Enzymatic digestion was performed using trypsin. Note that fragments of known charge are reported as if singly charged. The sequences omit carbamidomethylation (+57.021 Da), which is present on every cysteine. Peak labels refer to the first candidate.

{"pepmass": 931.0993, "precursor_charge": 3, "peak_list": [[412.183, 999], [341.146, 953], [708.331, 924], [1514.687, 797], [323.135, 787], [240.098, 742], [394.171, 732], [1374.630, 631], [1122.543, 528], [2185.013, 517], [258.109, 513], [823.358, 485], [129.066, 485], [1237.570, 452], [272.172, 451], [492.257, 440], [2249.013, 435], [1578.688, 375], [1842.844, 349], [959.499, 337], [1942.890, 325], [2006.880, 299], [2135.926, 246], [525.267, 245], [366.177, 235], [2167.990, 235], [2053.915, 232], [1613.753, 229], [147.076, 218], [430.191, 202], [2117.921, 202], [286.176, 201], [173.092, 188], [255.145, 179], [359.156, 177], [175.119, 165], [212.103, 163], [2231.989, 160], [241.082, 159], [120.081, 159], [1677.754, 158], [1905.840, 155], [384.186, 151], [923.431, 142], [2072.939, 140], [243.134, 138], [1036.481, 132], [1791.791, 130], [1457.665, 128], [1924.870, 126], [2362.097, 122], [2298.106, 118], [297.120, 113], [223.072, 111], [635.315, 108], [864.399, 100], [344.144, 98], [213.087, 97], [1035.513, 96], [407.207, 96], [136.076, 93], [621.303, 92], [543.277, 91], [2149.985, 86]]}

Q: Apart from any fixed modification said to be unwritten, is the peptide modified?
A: Yes, namely oxidation on M13.

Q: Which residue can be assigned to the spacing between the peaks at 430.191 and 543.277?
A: Gap: 113.086 | Match: leucine or isoleucine (L/I) | Residue mass: 113.084

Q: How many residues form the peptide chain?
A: A total of 25 residues.

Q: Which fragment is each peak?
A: y1 at 175.119 | y2 at 272.172 | y4 at 492.257 | y5 at 621.303 | y6 at 708.331 | y7 at 823.358 | y7++ at 412.183 | y9 at 1035.513 | y10 at 1122.543 | y11 at 1237.570 | y12 at 1374.630 | y14 at 1578.688 | y15 at 1677.754 | y16 at 1791.791 | y17 at 1905.840 | y18 at 2006.880 | y19 at 2135.926 | y20 at 2249.013 | y21 at 2362.097 | b2 at 258.109 | b3 at 359.156 | b4 at 430.191 | b5 at 543.277 | y2-NH3 at 255.145 | y13-CH4SO at 1457.665 | y14-CH4SO at 1514.687 | y15-CH4SO at 1613.753 | y18-CH4SO at 1942.890 | y19-H2O at 2117.921 | y20-CH4SO at 2185.013 | y20-NH3 at 2231.989 | y21-CH4SO at 2298.106 | b2-H2O at 240.098 | b2-NH3 at 241.082 | b3-H2O at 341.146 | b5-H2O at 525.267 | internal TA at 173.092 | internal LE at 243.134 | internal TAI at 286.176 | imm(Y) at 136.076

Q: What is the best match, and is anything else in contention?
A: EQTAILETNNVGM(ox)HDSLVDSEGYPR
Match confidence: confident, 99%
Alternatives: n/a